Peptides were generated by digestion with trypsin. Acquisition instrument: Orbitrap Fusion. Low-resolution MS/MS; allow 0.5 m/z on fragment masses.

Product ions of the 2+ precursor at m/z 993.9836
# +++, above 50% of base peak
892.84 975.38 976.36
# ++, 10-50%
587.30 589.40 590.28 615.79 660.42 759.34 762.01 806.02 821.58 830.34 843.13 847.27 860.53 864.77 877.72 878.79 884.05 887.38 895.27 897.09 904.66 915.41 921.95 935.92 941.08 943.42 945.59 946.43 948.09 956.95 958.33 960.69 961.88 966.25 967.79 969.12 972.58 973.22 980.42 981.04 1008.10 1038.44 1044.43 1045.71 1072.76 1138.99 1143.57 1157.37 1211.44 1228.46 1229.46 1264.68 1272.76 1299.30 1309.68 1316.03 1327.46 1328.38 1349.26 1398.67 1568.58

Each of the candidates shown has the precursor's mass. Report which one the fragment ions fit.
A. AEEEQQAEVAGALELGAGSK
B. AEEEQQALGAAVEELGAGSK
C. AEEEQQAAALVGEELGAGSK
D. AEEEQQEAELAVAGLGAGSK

D; AEEEQQEAELAVAGLGAGSK.

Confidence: 0.99
Fragment annotation:
* 587.30 = b5
* 589.40 = y7
* 590.28 = y7 M+1
* 660.42 = y8
* 759.34 = y9
* 830.34 = y10
* 887.38 = a8
* 915.41 = b8
* 943.42 = y11
* 958.33 = y19++
* 1044.43 = b9
* 1072.76 = y12
* 1143.57 = y13
* 1157.37 = b10
* 1211.44 = b11-NH3
* 1228.46 = b11
* 1229.46 = b11 M+1
* 1272.76 = y14
* 1309.68 = b12-H2O
* 1327.46 = b12
* 1328.38 = b12 M+1
* 1398.67 = b13
* 1568.58 = b15